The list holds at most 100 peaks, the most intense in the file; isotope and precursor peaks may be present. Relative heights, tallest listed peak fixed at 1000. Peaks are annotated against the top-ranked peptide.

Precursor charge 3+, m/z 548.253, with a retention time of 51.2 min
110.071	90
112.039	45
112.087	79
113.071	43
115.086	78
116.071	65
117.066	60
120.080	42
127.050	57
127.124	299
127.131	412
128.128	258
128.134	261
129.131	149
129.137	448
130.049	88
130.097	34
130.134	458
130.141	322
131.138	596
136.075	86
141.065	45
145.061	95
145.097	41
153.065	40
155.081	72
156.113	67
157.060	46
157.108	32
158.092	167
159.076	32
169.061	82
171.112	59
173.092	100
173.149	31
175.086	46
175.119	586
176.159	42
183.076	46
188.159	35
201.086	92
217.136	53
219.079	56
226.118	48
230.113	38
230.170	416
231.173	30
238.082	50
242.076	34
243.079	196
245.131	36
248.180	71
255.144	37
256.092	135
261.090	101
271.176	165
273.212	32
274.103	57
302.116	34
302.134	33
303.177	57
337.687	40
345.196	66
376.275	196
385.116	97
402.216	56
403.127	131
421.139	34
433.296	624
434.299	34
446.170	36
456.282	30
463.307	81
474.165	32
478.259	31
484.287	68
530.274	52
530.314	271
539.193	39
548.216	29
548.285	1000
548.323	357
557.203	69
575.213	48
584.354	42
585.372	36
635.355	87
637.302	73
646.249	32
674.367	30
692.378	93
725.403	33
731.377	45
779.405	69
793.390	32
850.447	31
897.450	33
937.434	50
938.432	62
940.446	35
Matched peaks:
y2	433.296
tag reporter	131.138
tag reporter	130.134
tag reporter	129.137
whole tag	230.170
tag reporter	127.131
tag reporter	130.141
tag reporter	127.124
y3-H2O	530.314
tag reporter	128.134
tag reporter	128.128
y1	376.275
tag reporter	129.131
b3-H2O	256.092
b4-H2O	403.127
y5	692.378
y4	635.355
b2-H2O	169.061
y6	779.405
b3	274.103
b6-H2O	575.213
y5-H2O++	337.687
y2 isotope	434.299
b4	421.139
TAE internal	302.134
a2	159.076
b7-H2O	646.249
b5-H2O	474.165
y7	850.447
whole tag isotope	231.173
y5-H2O	674.367
Best match: (+42.01)-SGSM(+15.99)ATAEASGSDGK(+229.16) (high)
Calculated mass: 1641.7355 Da; Bond coverage: 8 of 14; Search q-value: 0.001; From protein: Cytochrome b5 type B (CYB5B, O43169); Protein's organism: Homo sapiens; Order not shown by the fragments: S1-S3, A5-E8, S12-D13

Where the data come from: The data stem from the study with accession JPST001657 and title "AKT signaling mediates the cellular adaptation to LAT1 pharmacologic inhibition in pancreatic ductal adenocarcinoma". The sample material stems from Homo sapiens. Cell lysates digested, labelled with tandem mass tags, phosphopeptides enriched by immobilized metal affinity chromatography (stepwise elution fractions); LC-MS/MS on a Q Exactive with MS2-based TMT quantitation. Recorded for this sample: strain: MIA PaCa-2; material: cells. The peptides result from digestion with trypsin. The experiment used Q Exactive as its mass spectrometer.